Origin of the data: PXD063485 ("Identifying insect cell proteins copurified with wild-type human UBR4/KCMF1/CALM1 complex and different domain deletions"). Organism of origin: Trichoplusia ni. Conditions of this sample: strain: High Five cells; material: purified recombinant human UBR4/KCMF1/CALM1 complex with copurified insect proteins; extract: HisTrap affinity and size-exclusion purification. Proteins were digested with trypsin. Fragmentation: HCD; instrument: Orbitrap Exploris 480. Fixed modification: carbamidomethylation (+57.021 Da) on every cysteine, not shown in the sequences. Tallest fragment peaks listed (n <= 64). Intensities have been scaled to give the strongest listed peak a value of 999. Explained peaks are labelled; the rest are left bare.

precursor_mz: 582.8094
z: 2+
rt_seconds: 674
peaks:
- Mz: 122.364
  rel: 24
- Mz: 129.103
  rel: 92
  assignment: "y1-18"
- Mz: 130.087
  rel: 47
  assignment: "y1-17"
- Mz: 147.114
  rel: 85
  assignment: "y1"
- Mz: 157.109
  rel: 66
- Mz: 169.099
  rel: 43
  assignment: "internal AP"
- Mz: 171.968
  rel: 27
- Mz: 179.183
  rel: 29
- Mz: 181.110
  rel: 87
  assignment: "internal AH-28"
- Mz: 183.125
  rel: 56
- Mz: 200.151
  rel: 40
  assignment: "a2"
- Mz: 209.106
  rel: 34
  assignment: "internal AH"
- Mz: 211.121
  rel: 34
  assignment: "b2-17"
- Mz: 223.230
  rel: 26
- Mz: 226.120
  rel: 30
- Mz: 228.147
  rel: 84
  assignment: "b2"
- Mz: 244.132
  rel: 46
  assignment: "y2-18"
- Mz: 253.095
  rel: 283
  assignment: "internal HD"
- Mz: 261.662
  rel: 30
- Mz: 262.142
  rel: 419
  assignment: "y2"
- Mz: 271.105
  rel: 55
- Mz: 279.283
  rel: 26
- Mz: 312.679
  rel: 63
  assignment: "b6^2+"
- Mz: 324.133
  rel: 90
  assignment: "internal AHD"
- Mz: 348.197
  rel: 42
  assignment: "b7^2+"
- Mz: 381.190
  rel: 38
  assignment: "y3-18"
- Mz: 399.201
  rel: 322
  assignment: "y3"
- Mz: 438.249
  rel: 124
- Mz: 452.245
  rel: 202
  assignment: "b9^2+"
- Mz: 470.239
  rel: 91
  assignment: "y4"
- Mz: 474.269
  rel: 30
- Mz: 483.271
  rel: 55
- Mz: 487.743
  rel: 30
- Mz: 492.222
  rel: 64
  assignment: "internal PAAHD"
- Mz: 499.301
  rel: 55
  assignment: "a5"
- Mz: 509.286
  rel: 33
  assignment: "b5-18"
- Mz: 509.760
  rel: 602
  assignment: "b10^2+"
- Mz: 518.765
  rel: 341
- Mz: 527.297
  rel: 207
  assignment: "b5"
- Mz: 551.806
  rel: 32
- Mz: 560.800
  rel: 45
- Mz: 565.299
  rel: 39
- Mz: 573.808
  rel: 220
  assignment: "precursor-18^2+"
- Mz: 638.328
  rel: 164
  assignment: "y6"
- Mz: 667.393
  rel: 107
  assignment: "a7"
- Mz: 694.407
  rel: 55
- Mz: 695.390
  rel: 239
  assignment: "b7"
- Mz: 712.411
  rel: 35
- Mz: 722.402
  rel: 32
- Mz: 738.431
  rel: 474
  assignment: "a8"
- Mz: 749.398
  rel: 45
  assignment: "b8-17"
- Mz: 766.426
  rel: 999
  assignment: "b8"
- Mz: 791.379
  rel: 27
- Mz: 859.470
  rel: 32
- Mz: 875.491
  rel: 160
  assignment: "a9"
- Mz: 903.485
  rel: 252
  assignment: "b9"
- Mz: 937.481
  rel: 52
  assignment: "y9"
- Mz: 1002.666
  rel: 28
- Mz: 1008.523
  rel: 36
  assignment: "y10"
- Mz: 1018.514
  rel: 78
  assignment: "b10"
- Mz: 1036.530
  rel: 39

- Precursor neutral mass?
  Applying (m/z − 1.00728) × 2 yields 1163.604 Da.

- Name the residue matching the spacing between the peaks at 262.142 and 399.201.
  The peaks are 137.059 apart, matching histidine (H) with residue mass 137.059.

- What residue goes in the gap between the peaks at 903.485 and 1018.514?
  The gap comes to 115.029. The residue that fits is aspartate (D), residue mass 115.027.

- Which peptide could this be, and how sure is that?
  #1 RAPTTPAAHDK (confidence 0.99)